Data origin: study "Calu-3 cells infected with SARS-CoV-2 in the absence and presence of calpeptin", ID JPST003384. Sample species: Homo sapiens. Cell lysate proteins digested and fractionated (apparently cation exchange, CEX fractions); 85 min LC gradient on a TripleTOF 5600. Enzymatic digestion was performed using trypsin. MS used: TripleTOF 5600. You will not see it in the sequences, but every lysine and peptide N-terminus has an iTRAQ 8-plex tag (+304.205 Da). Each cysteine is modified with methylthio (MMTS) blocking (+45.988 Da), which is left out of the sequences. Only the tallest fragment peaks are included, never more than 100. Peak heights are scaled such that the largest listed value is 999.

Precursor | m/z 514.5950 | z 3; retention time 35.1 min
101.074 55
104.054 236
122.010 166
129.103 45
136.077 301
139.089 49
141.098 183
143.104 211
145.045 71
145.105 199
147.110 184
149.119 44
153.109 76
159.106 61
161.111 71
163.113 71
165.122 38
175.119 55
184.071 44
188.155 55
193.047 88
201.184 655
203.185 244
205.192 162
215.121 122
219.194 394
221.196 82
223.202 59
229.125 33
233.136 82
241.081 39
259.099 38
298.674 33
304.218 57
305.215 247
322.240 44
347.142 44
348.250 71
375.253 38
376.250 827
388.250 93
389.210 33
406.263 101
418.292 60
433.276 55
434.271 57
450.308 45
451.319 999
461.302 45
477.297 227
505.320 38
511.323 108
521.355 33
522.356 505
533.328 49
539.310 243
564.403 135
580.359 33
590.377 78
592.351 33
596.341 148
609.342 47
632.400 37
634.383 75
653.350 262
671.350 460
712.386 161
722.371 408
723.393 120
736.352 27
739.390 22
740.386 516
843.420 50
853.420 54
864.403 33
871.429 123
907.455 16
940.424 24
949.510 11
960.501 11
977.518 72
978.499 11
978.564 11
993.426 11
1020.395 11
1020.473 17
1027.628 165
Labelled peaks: y1 at 451.319 | y2 at 522.356 | y3 at 671.350 | b1 at 376.250 | b2 at 539.310 | b3 at 596.341 | b4 at 653.350 | b5 at 740.386 | b6 at 871.429 | y2-NH3 at 505.320 | b5-H2O at 722.371 | b6-H2O at 853.420 | a1 at 348.250 | a2 at 511.323 | M immonium at 104.054 | Y immonium at 136.077 | cleaved tag at 305.215
Best hit: AYGGSMCAK [near certain]
Mods: only the fixed ones
Molecular formula: C51[13C]14H108N16[15N]2O18S3
Calculated mass: 1540.7662 Da
Error: -1.9 ppm
Bond coverage: 8 of 8
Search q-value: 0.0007
Measured neutral mass: 1540.763 Da
Order not fixed by the main ion series: none